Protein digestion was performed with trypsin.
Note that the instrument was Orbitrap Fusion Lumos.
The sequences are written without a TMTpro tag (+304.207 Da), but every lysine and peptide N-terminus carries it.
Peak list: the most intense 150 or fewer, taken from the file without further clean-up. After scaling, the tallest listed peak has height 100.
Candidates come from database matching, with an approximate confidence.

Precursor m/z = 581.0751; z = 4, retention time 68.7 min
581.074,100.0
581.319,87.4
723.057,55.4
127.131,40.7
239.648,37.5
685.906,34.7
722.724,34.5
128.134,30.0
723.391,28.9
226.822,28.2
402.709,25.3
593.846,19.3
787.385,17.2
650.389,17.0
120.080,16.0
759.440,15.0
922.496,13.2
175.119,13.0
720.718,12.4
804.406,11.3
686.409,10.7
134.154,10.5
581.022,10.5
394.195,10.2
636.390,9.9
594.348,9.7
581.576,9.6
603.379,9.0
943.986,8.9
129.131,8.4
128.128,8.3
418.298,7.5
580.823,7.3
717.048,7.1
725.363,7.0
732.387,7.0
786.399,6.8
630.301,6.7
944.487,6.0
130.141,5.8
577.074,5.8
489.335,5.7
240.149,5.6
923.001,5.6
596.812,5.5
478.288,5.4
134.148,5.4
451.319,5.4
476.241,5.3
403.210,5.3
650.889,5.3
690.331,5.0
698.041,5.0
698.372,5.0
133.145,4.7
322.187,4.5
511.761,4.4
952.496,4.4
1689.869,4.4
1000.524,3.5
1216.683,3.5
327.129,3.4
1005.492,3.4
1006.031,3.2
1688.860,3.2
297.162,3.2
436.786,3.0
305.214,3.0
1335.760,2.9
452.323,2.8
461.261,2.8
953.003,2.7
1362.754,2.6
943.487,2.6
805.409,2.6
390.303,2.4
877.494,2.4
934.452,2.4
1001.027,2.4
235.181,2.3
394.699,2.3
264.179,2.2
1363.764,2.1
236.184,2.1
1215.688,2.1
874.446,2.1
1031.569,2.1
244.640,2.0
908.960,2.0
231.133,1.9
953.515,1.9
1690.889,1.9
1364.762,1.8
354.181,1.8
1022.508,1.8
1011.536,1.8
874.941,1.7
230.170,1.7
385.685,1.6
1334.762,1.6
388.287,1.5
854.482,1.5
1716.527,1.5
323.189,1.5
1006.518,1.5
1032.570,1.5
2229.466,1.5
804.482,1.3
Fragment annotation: imm F at 120.080; reporter ion at 127.131; reporter ion at 128.128; reporter ion at 128.134; reporter ion at 129.131; reporter ion at 130.141; reporter ion at 133.145; reporter ion at 134.148; reporter ion at 134.154; y1 at 175.119; y3-NH3++ at 231.133; y3++ at 239.648; y3++ isotope at 240.149; y4++ at 297.162; intact tag at 305.214; int. PND at 327.129; y5++ at 354.181; a1 at 390.303; y6-NH3++ at 394.195; y6-NH3++ isotope at 394.699; y6++ at 402.709; y6++ isotope at 403.210; b1 at 418.298; b5++ at 436.786; y3-NH3 at 461.261; y7++ at 476.241; y3 at 478.288; b2 at 489.335; y8++ at 511.761; precursor++++ at 581.074; precursor++++ isotope at 581.319; b8++ at 593.846; b8++ isotope at 594.348; y10++ at 596.812; b3 at 603.379; int. PNDFR at 630.301; b9++ at 650.389; b9++ isotope at 650.889; b10++ at 685.906; b10++ isotope at 686.409; y5-NH3 at 690.331; y12++ at 725.363; b11++ at 759.440; y6-H2O at 786.399; y6-NH3 at 787.385; y6 at 804.406; y6 isotope at 805.409; b14++ at 922.496; b14++ isotope at 923.001; y7-NH3 at 934.452; y16-H2O++ at 943.487; y16-NH3++ at 943.986; y16-NH3++ isotope at 944.487; y16++ at 952.496; y16++ isotope at 953.003; y8-NH3 at 1005.492; y8 at 1022.508
Peptide: LANLREQGIAFPNDFRR (high, 99%)
Molecular formula: C97[13C]7H166N30[15N]2O28
Calculated mass: 2320.2725 Da
Precursor mass error: -0.5 ppm
Explained intensity: 69%
Bonds covered: 13 of 16
Measured neutral mass: 2320.271 Da
Order not shown by the fragments: L4-R5, E6-Q7, F15-R16